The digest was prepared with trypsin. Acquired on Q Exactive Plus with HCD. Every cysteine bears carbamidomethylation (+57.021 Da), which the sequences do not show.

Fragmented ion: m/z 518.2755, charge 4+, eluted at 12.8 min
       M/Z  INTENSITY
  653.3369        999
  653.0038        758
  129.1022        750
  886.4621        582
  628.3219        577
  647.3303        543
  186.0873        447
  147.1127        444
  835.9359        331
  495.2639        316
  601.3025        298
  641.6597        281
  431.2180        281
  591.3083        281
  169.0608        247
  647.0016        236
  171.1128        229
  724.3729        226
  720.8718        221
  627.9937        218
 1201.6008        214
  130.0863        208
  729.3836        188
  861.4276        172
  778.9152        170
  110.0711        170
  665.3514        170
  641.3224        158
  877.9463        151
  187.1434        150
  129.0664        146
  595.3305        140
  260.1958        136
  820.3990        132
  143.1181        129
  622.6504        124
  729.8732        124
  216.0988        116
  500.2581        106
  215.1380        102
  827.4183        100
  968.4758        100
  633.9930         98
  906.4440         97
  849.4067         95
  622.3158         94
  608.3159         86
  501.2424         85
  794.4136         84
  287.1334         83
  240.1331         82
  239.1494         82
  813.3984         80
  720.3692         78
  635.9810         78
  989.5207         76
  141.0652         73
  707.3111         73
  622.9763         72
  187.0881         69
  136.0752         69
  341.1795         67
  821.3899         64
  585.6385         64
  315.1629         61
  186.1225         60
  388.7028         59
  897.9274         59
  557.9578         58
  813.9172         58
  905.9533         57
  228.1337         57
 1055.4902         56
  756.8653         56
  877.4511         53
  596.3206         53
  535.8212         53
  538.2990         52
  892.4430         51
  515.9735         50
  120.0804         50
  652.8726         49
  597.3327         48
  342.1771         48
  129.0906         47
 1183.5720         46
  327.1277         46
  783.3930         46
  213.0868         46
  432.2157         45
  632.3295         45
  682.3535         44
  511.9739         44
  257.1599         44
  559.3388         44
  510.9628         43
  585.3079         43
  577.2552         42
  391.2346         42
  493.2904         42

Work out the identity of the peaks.
y1: 147.1127
y2: 260.1958
y3: 391.2346
y4: 538.2990
y5: 595.3305
y6: 724.3729
y7: 861.4276
y7^2: 431.2180
y8: 989.5207
y8^2: 495.2639
y10: 1201.6008
y10^2: 601.3025
y11^2: 665.3514
y12^2: 729.3836
y13^2: 778.9152
y14^2: 835.9359
y15^2: 886.4621
y15^3: 591.3083
y16^3: 633.9930
y17^3: 653.0038
b2: 171.1128
b16^2: 905.9533
y1-H2O: 129.1022
y1-NH3: 130.0863
y12-H2O^2: 720.3692
y12-NH3^2: 720.8718
y14-NH3^2: 827.4183
y15-H2O^2: 877.4511
y15-NH3^2: 877.9463
b11-H2O^2: 596.3206
b13-NH3^2: 729.8732
a2: 143.1181
internal GQ: 186.0873
internal PD: 213.0868
internal TN: 216.0988
internal VQ: 228.1337
internal QK: 257.1599
internal GQT: 287.1334
internal TNV: 315.1629
internal KPD: 341.1795
internal NVQ: 342.1771
imm(H): 110.0711
imm(F): 120.0804
y17^3 13C: 653.3369

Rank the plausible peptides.
IGQTNVQKPDKHEGFMLK (0.99)